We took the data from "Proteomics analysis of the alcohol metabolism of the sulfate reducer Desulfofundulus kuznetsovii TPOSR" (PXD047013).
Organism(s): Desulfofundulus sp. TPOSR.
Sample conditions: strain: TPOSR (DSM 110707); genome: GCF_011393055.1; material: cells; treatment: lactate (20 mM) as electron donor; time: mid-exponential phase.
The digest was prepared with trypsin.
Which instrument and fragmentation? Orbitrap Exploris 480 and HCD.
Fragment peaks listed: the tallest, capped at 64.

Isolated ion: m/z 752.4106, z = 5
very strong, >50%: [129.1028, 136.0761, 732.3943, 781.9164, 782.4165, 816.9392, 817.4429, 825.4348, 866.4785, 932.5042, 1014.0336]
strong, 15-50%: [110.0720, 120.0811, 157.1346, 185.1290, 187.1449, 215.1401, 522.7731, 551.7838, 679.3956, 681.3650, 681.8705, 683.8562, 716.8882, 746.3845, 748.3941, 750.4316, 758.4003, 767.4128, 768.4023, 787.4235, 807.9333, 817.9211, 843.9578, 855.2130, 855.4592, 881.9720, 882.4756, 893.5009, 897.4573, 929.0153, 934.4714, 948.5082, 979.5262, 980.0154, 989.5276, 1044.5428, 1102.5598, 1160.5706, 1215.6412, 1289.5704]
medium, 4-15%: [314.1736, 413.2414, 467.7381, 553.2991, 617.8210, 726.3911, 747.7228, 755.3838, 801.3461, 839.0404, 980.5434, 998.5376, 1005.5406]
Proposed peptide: AIEVVKQEGAHAQATVVYTISPVHDLEYYVKTAK 90%
Mods: none; Elemental formula: C171H269N43O52; Calculated mass: 3756.9727 Da; Error: +11.7 ppm; Backbone bonds with an ion: 13 of 33; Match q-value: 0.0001; Residues whose order the peaks leave open: A1-I2, V5-Q13, P22-V23, H24-K34
Fragment matches: imm Y 136.0761; y14²⁺ 825.4348; y1-H2O 129.1028; y16²⁺ 932.5042; b16²⁺ 13C 817.4429; b17²⁺ 866.4785; y13²⁺ 13C 782.4165; b16²⁺ 816.9392; y17²⁺ 1014.0336; y13²⁺ 781.9164; b16-H2O²⁺ 807.9333; y15²⁺ 13C 882.4756; b15-H2O²⁺ 758.4003; b15²⁺ 767.4128; y15²⁺ 881.9720; b12-H2O 1215.6412; y11²⁺ 683.8562; internal TI-CO 187.1449; b19-H2O²⁺ 989.5276; b13²⁺ 13C 681.8705; b14²⁺ 716.8882; y7-NH3 855.4592; b13²⁺ 681.3650; internal TI 215.1401; a2 157.1346; b2 185.1290; imm H 110.0720; b3 314.1736; b4 413.2414; b19²⁺ 998.5376